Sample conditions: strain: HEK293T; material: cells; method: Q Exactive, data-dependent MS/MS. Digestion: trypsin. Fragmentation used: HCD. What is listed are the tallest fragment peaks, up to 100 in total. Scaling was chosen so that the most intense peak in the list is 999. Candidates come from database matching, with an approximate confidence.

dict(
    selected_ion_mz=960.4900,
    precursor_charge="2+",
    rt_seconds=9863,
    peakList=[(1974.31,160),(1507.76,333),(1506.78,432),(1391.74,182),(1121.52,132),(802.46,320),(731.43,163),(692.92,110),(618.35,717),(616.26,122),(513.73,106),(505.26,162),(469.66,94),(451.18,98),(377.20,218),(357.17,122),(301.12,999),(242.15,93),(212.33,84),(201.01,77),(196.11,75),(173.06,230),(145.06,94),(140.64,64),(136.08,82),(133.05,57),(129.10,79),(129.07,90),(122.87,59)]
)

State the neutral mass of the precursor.
By the relation M = (m/z − 1.00728) × 2, M is 1918.965 Da.

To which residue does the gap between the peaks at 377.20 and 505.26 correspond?
The observed gap, 128.06, agrees with the residue mass of glutamine (Q), 128.06.

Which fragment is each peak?
* 377.20 = y3
* 505.26 = y4
* 618.35 = y5
* 731.43 = y6
* 802.46 = y7
* 1391.74 = y13
* 1506.78 = y14
* 173.06 = b1
* 301.12 = b2
* 616.26 = b5
* 129.10 = y1-H2O
* 145.06 = a1
* 242.15 = int(QL)
* 357.17 = int(QLD)

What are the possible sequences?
{"[Carbamyl]-EQLDSSNSTIAILQTEK": "probable, 90%"}

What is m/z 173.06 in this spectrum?
Identity of m/z 173.06: b1 - the first residue (E), charge 1+.

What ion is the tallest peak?
Ion: b2. m/z: 301.12. Corresponds to the first 2 residues (EQ), charge 1+.

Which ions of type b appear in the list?
b1, b2 and b5.